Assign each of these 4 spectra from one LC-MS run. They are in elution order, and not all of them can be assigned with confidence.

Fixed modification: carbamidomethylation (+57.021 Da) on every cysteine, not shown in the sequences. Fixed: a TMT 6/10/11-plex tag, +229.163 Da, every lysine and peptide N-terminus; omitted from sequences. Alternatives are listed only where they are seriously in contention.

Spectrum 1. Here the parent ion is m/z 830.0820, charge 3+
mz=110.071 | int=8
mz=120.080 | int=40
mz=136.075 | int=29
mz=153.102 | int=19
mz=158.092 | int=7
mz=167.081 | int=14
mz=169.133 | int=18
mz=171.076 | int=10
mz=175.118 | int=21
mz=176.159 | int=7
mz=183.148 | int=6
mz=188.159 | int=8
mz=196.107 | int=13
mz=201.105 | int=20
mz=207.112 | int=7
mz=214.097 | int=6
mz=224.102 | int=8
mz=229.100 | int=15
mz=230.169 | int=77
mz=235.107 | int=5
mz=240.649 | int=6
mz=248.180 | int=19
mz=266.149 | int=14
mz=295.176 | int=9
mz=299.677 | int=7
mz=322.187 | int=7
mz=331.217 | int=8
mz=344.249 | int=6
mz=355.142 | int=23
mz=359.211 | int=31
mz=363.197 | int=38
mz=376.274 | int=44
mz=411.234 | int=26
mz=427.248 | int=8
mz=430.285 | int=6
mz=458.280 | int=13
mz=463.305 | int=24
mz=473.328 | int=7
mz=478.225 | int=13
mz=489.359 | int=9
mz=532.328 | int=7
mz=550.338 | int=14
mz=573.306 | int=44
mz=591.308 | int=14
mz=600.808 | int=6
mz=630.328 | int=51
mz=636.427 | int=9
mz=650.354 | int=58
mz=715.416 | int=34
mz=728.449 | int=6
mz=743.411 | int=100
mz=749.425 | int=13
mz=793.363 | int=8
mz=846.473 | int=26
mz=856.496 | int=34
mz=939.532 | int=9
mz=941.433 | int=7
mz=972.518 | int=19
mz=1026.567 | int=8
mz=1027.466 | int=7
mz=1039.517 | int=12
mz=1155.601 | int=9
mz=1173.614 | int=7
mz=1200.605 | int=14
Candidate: EVDGLLTSEPM(ox)GSPVS(ph)SKT - doubtful; or EVDGLLTSEPM(ox)GSPVSS(ph)KT - doubtful; or EVDGLLTSEPM(ox)GS(ph)PVSSKT - doubtful
These differ only in where the modification sits.
Explained peaks under the best match:
mz=110.071 | int=8 | assignment=none
mz=120.080 | int=40 | assignment=none
mz=136.075 | int=29 | assignment=none
mz=153.102 | int=19 | assignment=none
mz=158.092 | int=7 | assignment=none
mz=167.081 | int=14 | assignment=none
mz=169.133 | int=18 | assignment=none
mz=171.076 | int=10 | assignment=none
mz=175.118 | int=21 | assignment=none
mz=176.159 | int=7 | assignment=none
mz=183.148 | int=6 | assignment=none
mz=188.159 | int=8 | assignment=none
mz=196.107 | int=13 | assignment=none
mz=201.105 | int=20 | assignment=none
mz=207.112 | int=7 | assignment=none
mz=214.097 | int=6 | assignment=none
mz=224.102 | int=8 | assignment=none
mz=229.100 | int=15 | assignment=none
mz=230.169 | int=77 | assignment=tag ion
mz=235.107 | int=5 | assignment=none
mz=240.649 | int=6 | assignment=none
mz=248.180 | int=19 | assignment=none
mz=266.149 | int=14 | assignment=none
mz=295.176 | int=9 | assignment=none
mz=299.677 | int=7 | assignment=none
mz=322.187 | int=7 | assignment=none
mz=331.217 | int=8 | assignment=a1
mz=344.249 | int=6 | assignment=none
mz=355.142 | int=23 | assignment=none
mz=359.211 | int=31 | assignment=b1
mz=363.197 | int=38 | assignment=none
mz=376.274 | int=44 | assignment=none
mz=411.234 | int=26 | assignment=none
mz=427.248 | int=8 | assignment=none
mz=430.285 | int=6 | assignment=a2
mz=458.280 | int=13 | assignment=b2
mz=463.305 | int=24 | assignment=none
mz=473.328 | int=7 | assignment=none
mz=478.225 | int=13 | assignment=none
mz=489.359 | int=9 | assignment=none
mz=532.328 | int=7 | assignment=none
mz=550.338 | int=14 | assignment=none
mz=573.306 | int=44 | assignment=b3
mz=591.308 | int=14 | assignment=none
mz=600.808 | int=6 | assignment=none
mz=630.328 | int=51 | assignment=b4
mz=636.427 | int=9 | assignment=none
mz=650.354 | int=58 | assignment=none
mz=715.416 | int=34 | assignment=a5
mz=728.449 | int=6 | assignment=none
mz=743.411 | int=100 | assignment=b5
mz=749.425 | int=13 | assignment=none
mz=793.363 | int=8 | assignment=none
mz=846.473 | int=26 | assignment=none
mz=856.496 | int=34 | assignment=b6
mz=939.532 | int=9 | assignment=b7-H2O
mz=941.433 | int=7 | assignment=none
mz=972.518 | int=19 | assignment=none
mz=1026.567 | int=8 | assignment=b8-H2O
mz=1027.466 | int=7 | assignment=none
mz=1039.517 | int=12 | assignment=none
mz=1155.601 | int=9 | assignment=b9-H2O
mz=1173.614 | int=7 | assignment=b9
mz=1200.605 | int=14 | assignment=none

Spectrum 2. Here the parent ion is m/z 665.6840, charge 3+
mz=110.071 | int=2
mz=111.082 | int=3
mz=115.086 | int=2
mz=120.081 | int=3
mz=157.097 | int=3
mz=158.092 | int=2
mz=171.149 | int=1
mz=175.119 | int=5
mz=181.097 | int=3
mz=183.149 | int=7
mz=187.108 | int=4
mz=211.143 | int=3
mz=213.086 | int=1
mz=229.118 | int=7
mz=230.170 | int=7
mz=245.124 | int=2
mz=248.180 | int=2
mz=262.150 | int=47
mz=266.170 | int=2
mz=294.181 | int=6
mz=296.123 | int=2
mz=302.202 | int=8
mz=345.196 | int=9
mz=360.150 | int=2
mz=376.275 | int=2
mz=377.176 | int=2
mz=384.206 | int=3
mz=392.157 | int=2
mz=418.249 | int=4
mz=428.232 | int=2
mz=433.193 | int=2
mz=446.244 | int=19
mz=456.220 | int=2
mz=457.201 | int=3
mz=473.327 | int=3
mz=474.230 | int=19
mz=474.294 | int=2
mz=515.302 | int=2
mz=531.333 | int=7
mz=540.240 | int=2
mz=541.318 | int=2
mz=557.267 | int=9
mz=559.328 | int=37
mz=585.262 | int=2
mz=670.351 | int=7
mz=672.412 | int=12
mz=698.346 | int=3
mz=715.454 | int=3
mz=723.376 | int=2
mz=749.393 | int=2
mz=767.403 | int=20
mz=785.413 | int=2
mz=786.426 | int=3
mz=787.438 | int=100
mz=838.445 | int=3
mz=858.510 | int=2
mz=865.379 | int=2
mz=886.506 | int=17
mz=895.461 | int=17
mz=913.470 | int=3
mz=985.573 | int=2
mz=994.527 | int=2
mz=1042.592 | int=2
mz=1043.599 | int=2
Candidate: unknown

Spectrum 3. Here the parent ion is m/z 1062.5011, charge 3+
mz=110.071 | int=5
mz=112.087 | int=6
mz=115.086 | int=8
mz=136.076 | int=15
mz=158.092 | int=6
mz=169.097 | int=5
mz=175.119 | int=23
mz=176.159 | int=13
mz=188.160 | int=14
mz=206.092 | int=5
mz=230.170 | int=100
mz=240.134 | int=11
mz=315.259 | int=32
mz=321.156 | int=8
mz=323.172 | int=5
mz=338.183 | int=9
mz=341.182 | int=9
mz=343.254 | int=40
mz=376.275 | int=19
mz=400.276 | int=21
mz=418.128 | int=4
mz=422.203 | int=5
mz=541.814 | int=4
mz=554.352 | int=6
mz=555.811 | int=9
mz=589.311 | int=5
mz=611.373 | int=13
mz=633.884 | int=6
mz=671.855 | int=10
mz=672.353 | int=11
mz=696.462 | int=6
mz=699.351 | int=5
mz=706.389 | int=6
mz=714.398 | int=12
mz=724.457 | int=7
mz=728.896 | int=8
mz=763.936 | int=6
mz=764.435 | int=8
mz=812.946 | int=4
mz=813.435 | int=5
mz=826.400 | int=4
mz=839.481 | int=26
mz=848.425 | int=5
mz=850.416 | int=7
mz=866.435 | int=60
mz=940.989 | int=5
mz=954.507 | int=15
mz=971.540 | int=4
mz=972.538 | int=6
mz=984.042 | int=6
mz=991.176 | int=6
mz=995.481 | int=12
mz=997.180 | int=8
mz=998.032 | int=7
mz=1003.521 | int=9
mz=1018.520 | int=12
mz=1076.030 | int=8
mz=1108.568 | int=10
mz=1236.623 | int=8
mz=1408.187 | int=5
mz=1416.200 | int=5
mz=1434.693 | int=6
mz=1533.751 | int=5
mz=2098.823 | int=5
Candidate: LGPGGLDDRYS(ph)LVS(ph)EQLEPAATSTYR picked at isotope +1 - fairly confident; or LGPGGLDDRY(ph)SLVS(ph)EQLEPAATSTYR picked at isotope +1 - doubtful
These differ only in where the modification sits.
Formula: C129[13C]4H213N34[15N]O51P2
Calculated mass: 3183.4729 Da
Matched intensity: 68%
Explained peaks under the best match:
mz=110.071 | int=5 | assignment=none
mz=112.087 | int=6 | assignment=R-NH3 immonium
mz=115.086 | int=8 | assignment=none
mz=136.076 | int=15 | assignment=Y immonium
mz=158.092 | int=6 | assignment=y1-NH3
mz=169.097 | int=5 | assignment=int. PA
mz=175.119 | int=23 | assignment=y1
mz=176.159 | int=13 | assignment=none
mz=188.160 | int=14 | assignment=none
mz=206.092 | int=5 | assignment=none
mz=230.170 | int=100 | assignment=tag ion
mz=240.134 | int=11 | assignment=int. PAA
mz=315.259 | int=32 | assignment=a1
mz=321.156 | int=8 | assignment=y2-NH3
mz=323.172 | int=5 | assignment=none
mz=338.183 | int=9 | assignment=y2
mz=341.182 | int=9 | assignment=int. PAAT
mz=343.254 | int=40 | assignment=b1
mz=376.275 | int=19 | assignment=none
mz=400.276 | int=21 | assignment=b2
mz=418.128 | int=4 | assignment=none
mz=422.203 | int=5 | assignment=y3-NH3
mz=541.814 | int=4 | assignment=none
mz=554.352 | int=6 | assignment=b4
mz=555.811 | int=9 | assignment=b9^2+
mz=589.311 | int=5 | assignment=none
mz=611.373 | int=13 | assignment=b5
mz=633.884 | int=6 | assignment=none
mz=671.855 | int=10 | assignment=b11-H3PO4^2+
mz=672.353 | int=11 | assignment=b11-H3PO4^2+ 13C
mz=696.462 | int=6 | assignment=a6
mz=699.351 | int=5 | assignment=none
mz=706.389 | int=6 | assignment=none
mz=714.398 | int=12 | assignment=none
mz=724.457 | int=7 | assignment=b6
mz=728.896 | int=8 | assignment=none
mz=763.936 | int=6 | assignment=none
mz=764.435 | int=8 | assignment=none
mz=812.946 | int=4 | assignment=none
mz=813.435 | int=5 | assignment=none
mz=826.400 | int=4 | assignment=none
mz=839.481 | int=26 | assignment=b7
mz=848.425 | int=5 | assignment=y8-H2O
mz=850.416 | int=7 | assignment=none
mz=866.435 | int=60 | assignment=y8
mz=940.989 | int=5 | assignment=none
mz=954.507 | int=15 | assignment=b8
mz=971.540 | int=4 | assignment=none
mz=972.538 | int=6 | assignment=none
mz=984.042 | int=6 | assignment=none
mz=991.176 | int=6 | assignment=none
mz=995.481 | int=12 | assignment=y9
mz=997.180 | int=8 | assignment=none
mz=998.032 | int=7 | assignment=none
mz=1003.521 | int=9 | assignment=none
mz=1018.520 | int=12 | assignment=none
mz=1076.030 | int=8 | assignment=none
mz=1108.568 | int=10 | assignment=y10
mz=1236.623 | int=8 | assignment=y11
mz=1408.187 | int=5 | assignment=none
mz=1416.200 | int=5 | assignment=none
mz=1434.693 | int=6 | assignment=y13-H3PO4
mz=1533.751 | int=5 | assignment=y14-H3PO4
mz=2098.823 | int=5 | assignment=none

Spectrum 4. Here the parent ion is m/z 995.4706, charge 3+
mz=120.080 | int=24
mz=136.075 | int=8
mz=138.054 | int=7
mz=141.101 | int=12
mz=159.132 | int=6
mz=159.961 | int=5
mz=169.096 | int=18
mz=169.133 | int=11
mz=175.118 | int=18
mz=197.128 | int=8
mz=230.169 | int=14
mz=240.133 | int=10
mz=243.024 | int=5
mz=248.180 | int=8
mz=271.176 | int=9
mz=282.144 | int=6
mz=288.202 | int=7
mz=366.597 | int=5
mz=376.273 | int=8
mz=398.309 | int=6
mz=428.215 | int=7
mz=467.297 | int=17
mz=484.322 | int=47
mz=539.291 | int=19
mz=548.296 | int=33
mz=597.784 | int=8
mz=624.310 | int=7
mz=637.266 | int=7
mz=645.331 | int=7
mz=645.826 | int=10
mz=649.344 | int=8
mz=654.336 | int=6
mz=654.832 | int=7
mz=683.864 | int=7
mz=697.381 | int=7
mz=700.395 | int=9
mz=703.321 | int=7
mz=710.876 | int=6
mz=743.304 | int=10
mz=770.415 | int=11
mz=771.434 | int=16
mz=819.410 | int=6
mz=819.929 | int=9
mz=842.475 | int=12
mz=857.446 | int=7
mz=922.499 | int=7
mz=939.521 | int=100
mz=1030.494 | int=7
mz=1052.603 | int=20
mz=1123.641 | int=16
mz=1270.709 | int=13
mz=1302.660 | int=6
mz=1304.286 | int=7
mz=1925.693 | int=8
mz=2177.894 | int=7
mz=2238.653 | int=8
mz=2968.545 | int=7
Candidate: RRGS(ph)S(ph)GS(ph)VDETLFALPAASEPVIR - tentative
Explained peaks:
mz=120.080 | int=24 | assignment=F immonium
mz=136.075 | int=8 | assignment=none
mz=138.054 | int=7 | assignment=none
mz=141.101 | int=12 | assignment=int. PA-CO
mz=159.132 | int=6 | assignment=none
mz=159.961 | int=5 | assignment=none
mz=169.096 | int=18 | assignment=int. PA
mz=169.133 | int=11 | assignment=int. PV-CO
mz=175.118 | int=18 | assignment=y1
mz=197.128 | int=8 | assignment=int. PV
mz=230.169 | int=14 | assignment=tag ion
mz=240.133 | int=10 | assignment=int. PAA
mz=243.024 | int=5 | assignment=none
mz=248.180 | int=8 | assignment=none
mz=271.176 | int=9 | assignment=y2-NH3
mz=282.144 | int=6 | assignment=none
mz=288.202 | int=7 | assignment=y2
mz=366.597 | int=5 | assignment=none
mz=376.273 | int=8 | assignment=none
mz=398.309 | int=6 | assignment=none
mz=428.215 | int=7 | assignment=none
mz=467.297 | int=17 | assignment=y4-NH3
mz=484.322 | int=47 | assignment=y4
mz=539.291 | int=19 | assignment=none
mz=548.296 | int=33 | assignment=none
mz=597.784 | int=8 | assignment=none
mz=624.310 | int=7 | assignment=none
mz=637.266 | int=7 | assignment=b9-H3PO4^2+
mz=645.331 | int=7 | assignment=none
mz=645.826 | int=10 | assignment=none
mz=649.344 | int=8 | assignment=none
mz=654.336 | int=6 | assignment=none
mz=654.832 | int=7 | assignment=none
mz=683.864 | int=7 | assignment=none
mz=697.381 | int=7 | assignment=none
mz=700.395 | int=9 | assignment=y6
mz=703.321 | int=7 | assignment=none
mz=710.876 | int=6 | assignment=none
mz=743.304 | int=10 | assignment=none
mz=770.415 | int=11 | assignment=none
mz=771.434 | int=16 | assignment=y7
mz=819.410 | int=6 | assignment=none
mz=819.929 | int=9 | assignment=none
mz=842.475 | int=12 | assignment=y8
mz=857.446 | int=7 | assignment=none
mz=922.499 | int=7 | assignment=y9-NH3
mz=939.521 | int=100 | assignment=y9
mz=1030.494 | int=7 | assignment=none
mz=1052.603 | int=20 | assignment=y10
mz=1123.641 | int=16 | assignment=y11
mz=1270.709 | int=13 | assignment=y12
mz=1302.660 | int=6 | assignment=none
mz=1304.286 | int=7 | assignment=none
mz=1925.693 | int=8 | assignment=none
mz=2177.894 | int=7 | assignment=none
mz=2238.653 | int=8 | assignment=none
mz=2968.545 | int=7 | assignment=none

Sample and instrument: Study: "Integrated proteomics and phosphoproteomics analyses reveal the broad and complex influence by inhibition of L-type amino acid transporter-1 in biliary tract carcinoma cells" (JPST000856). Species: Homo sapiens. The peptides result from digestion with trypsin. The instrument in this experiment was Q Exactive.